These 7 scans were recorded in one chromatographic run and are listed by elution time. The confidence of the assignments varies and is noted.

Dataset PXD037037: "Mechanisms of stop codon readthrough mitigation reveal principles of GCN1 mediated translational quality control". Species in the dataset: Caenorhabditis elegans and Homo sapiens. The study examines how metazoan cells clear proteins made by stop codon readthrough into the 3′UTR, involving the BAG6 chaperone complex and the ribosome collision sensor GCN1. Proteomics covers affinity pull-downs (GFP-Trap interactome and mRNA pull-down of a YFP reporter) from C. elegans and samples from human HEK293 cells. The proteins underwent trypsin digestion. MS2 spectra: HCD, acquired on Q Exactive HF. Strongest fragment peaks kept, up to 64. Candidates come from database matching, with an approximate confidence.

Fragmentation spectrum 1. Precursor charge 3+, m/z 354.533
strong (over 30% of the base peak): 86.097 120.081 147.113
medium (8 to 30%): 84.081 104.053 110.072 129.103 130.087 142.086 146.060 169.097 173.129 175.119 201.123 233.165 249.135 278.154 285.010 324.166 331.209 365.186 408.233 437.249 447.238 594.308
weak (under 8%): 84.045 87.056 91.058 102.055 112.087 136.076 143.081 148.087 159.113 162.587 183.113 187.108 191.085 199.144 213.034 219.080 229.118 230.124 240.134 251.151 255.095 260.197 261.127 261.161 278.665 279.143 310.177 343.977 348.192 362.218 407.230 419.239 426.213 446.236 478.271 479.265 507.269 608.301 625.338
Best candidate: K(cm)HIFLSMK 75%
Explained peaks:
- imm K-NH3, 84.081
- imm L/I, 86.097
- imm M, 104.053
- imm H, 110.072
- imm F, 120.081
- y(1)-H2O, 129.103
- y(1)-NH3, 130.087
- y(1), 147.113
- a(1), 159.113
- b(2)²⁺, 162.587
- internal LS-CO, 173.129
- internal LS-H2O, 183.113
- internal SM-CO, 191.085
- internal LS, 201.123
- internal SM, 219.080
- internal IF-CO, 233.165
- internal HI, 251.151
- y(2)-NH3, 261.127
- internal IF, 261.161
- y(2), 278.154
- b(2), 324.166
- internal FLS, 348.192
- y(3), 365.186
- b(3)-H2O, 419.239
- b(3), 437.249
- y(4), 478.271
- y(5), 625.338

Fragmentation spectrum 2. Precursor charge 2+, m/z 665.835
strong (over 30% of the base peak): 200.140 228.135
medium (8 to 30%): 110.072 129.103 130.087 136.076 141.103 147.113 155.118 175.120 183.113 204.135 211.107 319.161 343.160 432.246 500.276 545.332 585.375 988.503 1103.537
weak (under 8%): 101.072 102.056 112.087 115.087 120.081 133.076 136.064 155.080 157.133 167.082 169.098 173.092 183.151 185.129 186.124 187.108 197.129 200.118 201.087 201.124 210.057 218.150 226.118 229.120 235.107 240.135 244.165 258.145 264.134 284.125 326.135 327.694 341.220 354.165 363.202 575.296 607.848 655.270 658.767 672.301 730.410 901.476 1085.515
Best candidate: NLDSGNGQLIDGK 99%
Cleavages seen: 9 of 12
From protein: Regulator of microtubule dynamics protein 1 (CELE_F33H2.6, O62216)
Explained peaks:
- imm Q, 101.072
- y(1)-H2O, 129.103
- y(1)-NH3, 130.087
- y(1), 147.113
- y(2)-H2O, 186.124
- y(2)-NH3, 187.108
- a(2), 200.140
- internal LD-CO, 201.124
- y(2), 204.135
- b(2)-NH3, 211.107
- b(2), 228.135
- internal LD, 229.120
- y(3), 319.161
- b(3)-NH3, 326.135
- b(3), 343.160
- y(4), 432.246
- y(5), 545.332
- y(7), 730.410
- y(9), 901.476
- y(10), 988.503
- y(11)-H2O, 1085.515
- y(11), 1103.537

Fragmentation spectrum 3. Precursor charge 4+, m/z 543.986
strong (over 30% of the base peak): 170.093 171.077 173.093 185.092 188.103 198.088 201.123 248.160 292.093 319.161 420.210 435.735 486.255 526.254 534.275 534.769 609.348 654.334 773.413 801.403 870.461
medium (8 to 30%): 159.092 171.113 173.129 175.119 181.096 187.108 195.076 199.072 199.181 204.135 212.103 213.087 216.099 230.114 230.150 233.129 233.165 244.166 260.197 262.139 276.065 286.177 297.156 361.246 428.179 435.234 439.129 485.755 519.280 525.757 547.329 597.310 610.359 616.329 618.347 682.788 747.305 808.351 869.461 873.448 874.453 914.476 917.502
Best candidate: YC(cam)DLEHRDFQEC(cam)VTGDK isolated at M+1 90%
Cleavages seen: 7 of 16
From protein: NADH dehydrogenase [ubiquinone] iron-sulfur protein 5 (nduf-5, Q9N3D9)
Explained peaks:
- y(2), 262.139
- y(3), 319.161
- y(4), 420.210
- b(3), 439.129
- y(5), 519.280
- b(10)²⁺, 682.788
- b(11)²⁺, 747.305
- y(7), 808.351

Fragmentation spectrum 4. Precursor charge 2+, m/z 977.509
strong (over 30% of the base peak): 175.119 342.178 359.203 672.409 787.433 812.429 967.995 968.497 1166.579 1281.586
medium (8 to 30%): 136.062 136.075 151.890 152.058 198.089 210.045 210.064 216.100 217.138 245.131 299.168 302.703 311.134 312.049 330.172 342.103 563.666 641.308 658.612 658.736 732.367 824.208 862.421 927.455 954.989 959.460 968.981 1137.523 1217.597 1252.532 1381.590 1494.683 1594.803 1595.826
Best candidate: ITDLHRESVDDVTIPSR isolated at M+1 90%
Cleavages seen: 6 of 16
From protein: Isoleucine--tRNA ligase, cytoplasmic (iars-1, Q21926)
Explained peaks:
- y(1), 175.119
- b(3), 330.172
- y(3)-NH3, 342.178
- y(3), 359.203
- b(11)²⁺, 641.308
- y(6), 672.409
- b(13)-H2O²⁺, 732.367
- y(7), 787.433
- y(14)²⁺, 812.429
- p-H2O²⁺, 967.995
- p-NH3²⁺, 968.497
- b(10), 1166.579
- y(11), 1217.597
- b(11), 1281.586
- b(14), 1594.803

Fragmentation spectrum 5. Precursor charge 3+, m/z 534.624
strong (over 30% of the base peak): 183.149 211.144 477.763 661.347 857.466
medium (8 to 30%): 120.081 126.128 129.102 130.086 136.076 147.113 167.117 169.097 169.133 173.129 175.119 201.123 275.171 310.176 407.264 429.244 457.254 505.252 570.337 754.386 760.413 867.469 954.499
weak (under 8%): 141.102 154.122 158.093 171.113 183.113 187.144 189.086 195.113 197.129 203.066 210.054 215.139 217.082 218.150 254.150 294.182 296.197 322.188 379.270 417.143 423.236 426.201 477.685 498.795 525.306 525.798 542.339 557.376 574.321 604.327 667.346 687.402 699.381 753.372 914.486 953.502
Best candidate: RASAALESELN(deam)AIGAK 85%
Cleavages seen: 9 of 15
From protein: Cytochrome b-c1 complex subunit 1, mitochondrial (ucr-1, P98080)
Explained peaks:
- y(1)-H2O, 129.102
- y(1)-NH3, 130.086
- y(1), 147.113
- b(3)²⁺, 158.093
- y(2)-NH3, 201.123
- y(2), 218.150
- y(3), 275.171
- b(5), 457.254
- a(6), 542.339
- b(6), 570.337
- y(6), 574.321
- y(7), 687.402
- b(7), 699.381

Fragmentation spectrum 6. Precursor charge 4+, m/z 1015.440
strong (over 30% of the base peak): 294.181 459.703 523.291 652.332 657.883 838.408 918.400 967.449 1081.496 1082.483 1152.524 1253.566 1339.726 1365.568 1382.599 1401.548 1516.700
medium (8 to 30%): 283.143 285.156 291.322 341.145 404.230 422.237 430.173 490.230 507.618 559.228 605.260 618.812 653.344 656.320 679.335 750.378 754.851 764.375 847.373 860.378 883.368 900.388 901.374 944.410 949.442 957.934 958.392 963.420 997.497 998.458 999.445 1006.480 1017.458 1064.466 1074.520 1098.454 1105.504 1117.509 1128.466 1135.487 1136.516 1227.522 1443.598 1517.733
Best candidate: ALGTM(ox)DQNAVSSEWDDHTGISADEQETANEWETQFK isolated at M+2 85%
Cleavages seen: 15 of 35
From protein: Protein vem-1 (vem-1, Q7YZW5)
Explained peaks:
- internal NAV, 285.156
- y(2), 294.181
- y(3)-H2O, 404.230
- y(3), 422.237
- internal NEW, 430.173
- b(5), 490.230
- y(4), 523.291
- b(6), 605.260
- y(5), 652.332
- y(6), 838.408
- b(8), 847.373
- b(9)-H2O, 900.388
- b(9)-NH3, 901.374
- b(9), 918.400
- y(7)-H2O, 949.442
- y(7), 967.449
- b(10)-H2O, 999.445
- b(10), 1017.458
- y(8)-NH3, 1064.466
- y(8), 1081.496
- y(9)-NH3, 1135.487
- y(9), 1152.524
- y(10), 1253.566
- y(11), 1382.599

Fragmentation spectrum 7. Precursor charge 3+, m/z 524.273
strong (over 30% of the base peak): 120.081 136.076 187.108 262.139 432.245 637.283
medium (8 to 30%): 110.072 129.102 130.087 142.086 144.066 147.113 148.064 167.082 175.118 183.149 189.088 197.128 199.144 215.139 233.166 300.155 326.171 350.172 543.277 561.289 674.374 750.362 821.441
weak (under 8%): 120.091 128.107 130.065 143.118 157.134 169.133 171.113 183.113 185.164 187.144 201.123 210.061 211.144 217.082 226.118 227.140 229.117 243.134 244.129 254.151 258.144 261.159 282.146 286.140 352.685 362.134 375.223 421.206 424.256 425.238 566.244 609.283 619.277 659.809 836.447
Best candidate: DTYK(cm)AIFLEGLDK 75%
Explained peaks:
- imm F, 120.081
- y(1)-H2O, 129.102
- y(1)-NH3, 130.087
- imm Y, 136.076
- internal GL-CO, 143.118
- y(1), 147.113
- internal GL, 171.113
- a(2), 189.088
- internal LD-CO, 201.123
- internal LE-CO, 215.139
- b(2), 217.082
- internal LD, 229.117
- internal IF-CO, 233.166
- internal LE, 243.134
- y(2)-H2O, 244.129
- internal K(cm)A, 258.144
- internal IF, 261.159
- y(2), 262.139
- internal LEG-H2O, 282.146
- internal GLD, 286.140
- internal LEG, 300.155
- internal YK(cm), 350.172
- b(3)-H2O, 362.134
- y(3), 375.223
- internal YK(cm)A, 421.206
- y(4), 432.245
- y(5)-H2O, 543.277
- y(5), 561.289
- b(4), 566.244
- a(5), 609.283
- b(5)-H2O, 619.277
- b(5), 637.283
- y(6), 674.374
- b(6), 750.362
- y(7), 821.441